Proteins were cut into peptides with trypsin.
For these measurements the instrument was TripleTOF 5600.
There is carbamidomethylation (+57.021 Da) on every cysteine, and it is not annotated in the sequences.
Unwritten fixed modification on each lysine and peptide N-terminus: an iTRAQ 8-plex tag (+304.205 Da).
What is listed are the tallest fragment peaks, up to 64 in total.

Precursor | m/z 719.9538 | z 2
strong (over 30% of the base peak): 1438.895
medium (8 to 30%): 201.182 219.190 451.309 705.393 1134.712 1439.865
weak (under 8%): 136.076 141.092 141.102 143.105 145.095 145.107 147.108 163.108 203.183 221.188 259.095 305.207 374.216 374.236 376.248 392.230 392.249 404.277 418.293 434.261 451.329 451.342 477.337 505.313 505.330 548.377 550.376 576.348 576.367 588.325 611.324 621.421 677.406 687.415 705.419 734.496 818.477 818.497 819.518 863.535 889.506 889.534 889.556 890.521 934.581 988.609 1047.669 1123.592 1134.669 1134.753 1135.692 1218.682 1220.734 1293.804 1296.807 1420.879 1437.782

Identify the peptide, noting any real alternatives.
  SLAEIAVK (secure, 99%)

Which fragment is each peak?
550.376 = y2 | 621.421 = y3 | 734.496 = y4 | 863.535 = y5 | 934.581 = y6 | 1047.669 = y7 | 392.249 = b1 | 505.330 = b2 | 576.367 = b3 | 705.419 = b4 | 818.497 = b5 | 889.534 = b6 | 988.609 = b7 | 477.337 = a2 | 548.377 = a3